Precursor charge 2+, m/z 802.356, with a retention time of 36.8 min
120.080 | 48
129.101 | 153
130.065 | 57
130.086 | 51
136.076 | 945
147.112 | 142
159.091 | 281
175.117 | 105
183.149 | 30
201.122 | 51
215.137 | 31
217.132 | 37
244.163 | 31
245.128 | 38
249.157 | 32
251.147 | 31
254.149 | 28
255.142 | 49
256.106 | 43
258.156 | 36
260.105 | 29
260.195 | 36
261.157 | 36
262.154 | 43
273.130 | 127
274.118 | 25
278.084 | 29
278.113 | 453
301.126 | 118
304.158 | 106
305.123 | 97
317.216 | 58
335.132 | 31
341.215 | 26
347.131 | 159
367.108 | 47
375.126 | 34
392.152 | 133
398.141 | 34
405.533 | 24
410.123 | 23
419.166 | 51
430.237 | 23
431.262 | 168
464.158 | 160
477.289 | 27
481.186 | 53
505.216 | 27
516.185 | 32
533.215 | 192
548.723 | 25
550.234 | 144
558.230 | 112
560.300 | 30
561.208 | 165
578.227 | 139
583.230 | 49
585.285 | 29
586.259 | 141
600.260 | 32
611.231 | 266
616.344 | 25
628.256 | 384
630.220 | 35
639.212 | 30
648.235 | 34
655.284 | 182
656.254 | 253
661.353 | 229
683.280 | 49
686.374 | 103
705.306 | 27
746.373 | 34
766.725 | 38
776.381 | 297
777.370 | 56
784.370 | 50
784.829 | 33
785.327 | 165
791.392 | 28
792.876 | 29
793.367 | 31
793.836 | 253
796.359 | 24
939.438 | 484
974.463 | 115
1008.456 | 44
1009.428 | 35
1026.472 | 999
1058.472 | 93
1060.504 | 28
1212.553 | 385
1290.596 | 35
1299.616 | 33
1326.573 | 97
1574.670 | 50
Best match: GGYNWSYDTENGIK
Posterior probability: 99%
Modified residues: none
Calculated monoisotopic mass: 1602.6951 Da
Explained intensity: 59%
Bond coverage: 11 of 13
Organism: Psylliodes chrysocephalus
Neutral mass: 1602.697 Da
Peptide ends: one end was not made by the enzyme
Peak labels: y1 147.112, y2 260.195, y3 317.216, y4 431.262, y5 560.300, y6 661.353, y7 776.381, y8 939.438, y9 1026.472, y10 1212.553, y11 1326.573, b3 278.113, b4 392.152, b5 578.227, y1-H2O 129.101, y1-NH3 130.086, y9-H2O 1008.456, y9-NH3 1009.428, y11-NH3++ 655.284, b3-H2O 260.105, b4-NH3 375.126, b5-NH3 561.208, b6-NH3 648.235, a5 550.234, parent-NH3++ 793.836, int. WS-H2O 256.106, int. WS 274.118, int. NW 301.126, int. GYN 335.132, Imm-Y 136.076, Imm-W 159.091

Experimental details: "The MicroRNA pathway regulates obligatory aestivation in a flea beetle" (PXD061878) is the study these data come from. The material is from Psylliodes chrysocephalus. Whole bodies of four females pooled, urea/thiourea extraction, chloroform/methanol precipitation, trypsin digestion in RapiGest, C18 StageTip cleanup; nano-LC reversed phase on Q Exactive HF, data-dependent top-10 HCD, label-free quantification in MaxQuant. Sample conditions: material: whole body, adult females (pool of 4). Digestion of the proteins employed trypsin. Which fragmentation method? HCD.